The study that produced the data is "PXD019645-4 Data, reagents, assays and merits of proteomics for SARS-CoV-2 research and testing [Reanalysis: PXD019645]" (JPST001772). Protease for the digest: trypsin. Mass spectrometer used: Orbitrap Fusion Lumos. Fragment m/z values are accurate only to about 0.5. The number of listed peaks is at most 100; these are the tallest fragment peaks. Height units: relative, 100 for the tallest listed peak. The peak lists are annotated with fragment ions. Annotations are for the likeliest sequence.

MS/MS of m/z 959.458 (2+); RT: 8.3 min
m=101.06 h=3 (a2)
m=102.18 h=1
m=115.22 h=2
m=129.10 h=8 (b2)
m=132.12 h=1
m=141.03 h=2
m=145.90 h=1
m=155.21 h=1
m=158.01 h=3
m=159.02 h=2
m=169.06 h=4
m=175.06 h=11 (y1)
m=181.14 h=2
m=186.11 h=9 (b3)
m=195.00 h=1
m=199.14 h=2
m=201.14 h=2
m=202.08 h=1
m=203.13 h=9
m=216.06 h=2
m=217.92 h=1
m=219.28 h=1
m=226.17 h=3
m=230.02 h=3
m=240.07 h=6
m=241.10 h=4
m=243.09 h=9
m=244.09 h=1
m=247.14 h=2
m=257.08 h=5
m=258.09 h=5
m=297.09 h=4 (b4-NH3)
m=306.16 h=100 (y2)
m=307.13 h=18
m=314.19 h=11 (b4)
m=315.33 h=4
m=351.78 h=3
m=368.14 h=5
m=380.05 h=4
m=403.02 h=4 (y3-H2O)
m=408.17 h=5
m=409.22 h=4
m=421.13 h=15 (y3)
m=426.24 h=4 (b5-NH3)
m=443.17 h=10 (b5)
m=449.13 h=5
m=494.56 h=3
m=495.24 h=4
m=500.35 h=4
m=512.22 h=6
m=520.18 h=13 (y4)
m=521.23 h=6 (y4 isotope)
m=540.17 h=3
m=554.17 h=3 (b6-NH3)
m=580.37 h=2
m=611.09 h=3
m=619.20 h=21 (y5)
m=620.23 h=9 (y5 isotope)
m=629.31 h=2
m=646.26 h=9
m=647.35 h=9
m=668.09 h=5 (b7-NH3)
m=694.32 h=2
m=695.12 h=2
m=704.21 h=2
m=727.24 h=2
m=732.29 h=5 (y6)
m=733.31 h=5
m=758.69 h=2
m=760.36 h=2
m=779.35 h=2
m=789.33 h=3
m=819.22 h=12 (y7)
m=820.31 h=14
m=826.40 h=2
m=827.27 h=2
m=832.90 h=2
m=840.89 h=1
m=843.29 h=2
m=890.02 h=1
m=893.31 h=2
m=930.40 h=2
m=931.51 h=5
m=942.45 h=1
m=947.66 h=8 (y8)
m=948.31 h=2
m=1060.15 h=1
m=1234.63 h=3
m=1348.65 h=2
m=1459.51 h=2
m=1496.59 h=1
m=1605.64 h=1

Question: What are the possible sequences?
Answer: AGGQEQNGTQQSIVVDMR (0.99)

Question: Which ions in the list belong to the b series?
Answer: b2, b3, b4 and b5.

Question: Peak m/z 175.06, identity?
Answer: The signal at m/z 175.06 is annotated y1: the last residue (R), charge 1+.

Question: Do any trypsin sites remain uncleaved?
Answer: Zero missed sites.